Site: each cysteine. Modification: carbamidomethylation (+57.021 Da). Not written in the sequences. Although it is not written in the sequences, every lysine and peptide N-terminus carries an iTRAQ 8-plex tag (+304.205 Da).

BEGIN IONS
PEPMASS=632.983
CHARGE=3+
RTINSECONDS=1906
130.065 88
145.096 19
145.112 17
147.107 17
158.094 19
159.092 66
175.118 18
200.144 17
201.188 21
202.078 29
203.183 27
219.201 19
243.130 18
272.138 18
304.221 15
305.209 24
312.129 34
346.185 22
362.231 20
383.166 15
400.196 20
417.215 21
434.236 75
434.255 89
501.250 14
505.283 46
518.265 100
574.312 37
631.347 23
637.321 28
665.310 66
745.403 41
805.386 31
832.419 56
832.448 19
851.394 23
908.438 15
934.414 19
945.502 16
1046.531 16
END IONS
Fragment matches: y1 = 175.118, y3 = 346.185, y4 = 417.215, y5 = 518.265, y6 = 631.347, y7 = 745.403, y8 = 832.419, y9 = 945.502, y10 = 1046.531, b1 = 434.255, b2 = 505.283, b3 = 665.310, b4 = 851.394, y1-NH3 = 158.094, y2-NH3 = 272.138, y4-NH3 = 400.196, y5-NH3 = 501.250, b5-H2O = 934.414, a3 = 637.321, imm(W) = 159.092, tag ion = 305.209
Proposed peptide: EACWTISNITAGNR [confident]
Formula: C73[13C]7H129N24[15N]O26S; Cleavages seen: 12 of 13; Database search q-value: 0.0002; Observed mass: 1895.927 Da

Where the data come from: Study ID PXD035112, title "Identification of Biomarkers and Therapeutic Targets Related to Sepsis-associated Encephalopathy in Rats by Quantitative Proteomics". The sample originates from Rattus norvegicus. The digestion used trypsin. The experiment used TripleTOF 5600 as its mass spectrometer.